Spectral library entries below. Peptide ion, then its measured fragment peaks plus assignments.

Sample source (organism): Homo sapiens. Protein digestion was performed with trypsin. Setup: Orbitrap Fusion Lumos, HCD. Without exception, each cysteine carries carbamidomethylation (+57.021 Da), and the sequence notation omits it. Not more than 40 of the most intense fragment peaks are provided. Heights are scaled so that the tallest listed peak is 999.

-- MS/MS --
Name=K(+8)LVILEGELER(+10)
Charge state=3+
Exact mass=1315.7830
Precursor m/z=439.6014
m/z 110.071 intensiteit 209
m/z 120.081 intensiteit 440
m/z 129.066 intensiteit 125
m/z 136.076 intensiteit 132
m/z 137.116 intensiteit 123
m/z 141.066 intensiteit 238
m/z 159.077 intensiteit 192 internal EG-CO
m/z 159.092 intensiteit 103
m/z 175.119 intensiteit 185
m/z 185.128 intensiteit 395 y1
m/z 187.071 intensiteit 161 internal EG
m/z 201.124 intensiteit 105
m/z 203.179 intensiteit 170
m/z 209.104 intensiteit 131
m/z 235.108 intensiteit 146
m/z 243.135 intensiteit 111 internal LE
m/z 314.170 intensiteit 281 y2
m/z 349.270 intensiteit 183 b3
m/z 427.255 intensiteit 622 y3
m/z 434.360 intensiteit 168 a4
m/z 444.731 intensiteit 254
m/z 446.251 intensiteit 134
m/z 462.355 intensiteit 786 b4
m/z 473.284 intensiteit 105
m/z 507.270 intensiteit 151
m/z 538.284 intensiteit 120 y4-H2O
m/z 547.444 intensiteit 126 a5
m/z 556.298 intensiteit 186 y4
m/z 575.440 intensiteit 385 b5
m/z 583.311 intensiteit 200
m/z 585.301 intensiteit 105
m/z 604.326 intensiteit 213
m/z 613.320 intensiteit 999 y5
m/z 693.349 intensiteit 182
m/z 696.394 intensiteit 178
m/z 724.353 intensiteit 314 y6-H2O
m/z 742.363 intensiteit 433 y6
m/z 751.395 intensiteit 503
m/z 809.481 intensiteit 133
m/z 959.489 intensiteit 100
Confidence in the match: 0.99

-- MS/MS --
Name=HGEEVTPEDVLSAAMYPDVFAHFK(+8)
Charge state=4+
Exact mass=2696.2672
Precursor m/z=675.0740
m/z 136.075 intensiteit 259 imm Y
m/z 201.123 intensiteit 66 internal VT
m/z 227.102 intensiteit 64 internal PE
m/z 230.113 intensiteit 143 internal SAA
m/z 235.107 intensiteit 72
m/z 324.130 intensiteit 63 b3
m/z 327.148 intensiteit 62 b6++
m/z 334.176 intensiteit 72
m/z 342.130 intensiteit 366 internal PED
m/z 361.155 intensiteit 73 internal SAAM
m/z 439.254 intensiteit 94 y3
m/z 441.197 intensiteit 66 internal PEDV
m/z 453.174 intensiteit 161 b4
m/z 484.759 intensiteit 209 y8++
m/z 524.241 intensiteit 81
m/z 527.308 intensiteit 66
m/z 552.243 intensiteit 290 b5
m/z 560.280 intensiteit 142
m/z 566.290 intensiteit 102 y9++
m/z 635.280 intensiteit 297 b6-H2O
m/z 653.290 intensiteit 518 b6
m/z 657.359 intensiteit 105 y5
m/z 659.347 intensiteit 64
m/z 660.351 intensiteit 66
m/z 667.324 intensiteit 106 y11++
m/z 746.369 intensiteit 61 y13++
m/z 756.425 intensiteit 84 y6
m/z 783.386 intensiteit 76
m/z 804.500 intensiteit 97
m/z 814.391 intensiteit 71
m/z 871.456 intensiteit 93 y7
m/z 917.579 intensiteit 94
m/z 968.510 intensiteit 999 y8
m/z 994.413 intensiteit 400 b9
m/z 1016.651 intensiteit 83
m/z 1093.482 intensiteit 186 b10
m/z 1131.573 intensiteit 311 y9
m/z 1262.613 intensiteit 126 y10
m/z 1333.654 intensiteit 59 y11
m/z 1334.651 intensiteit 68 y11 M+1
Confidence in the match: 0.99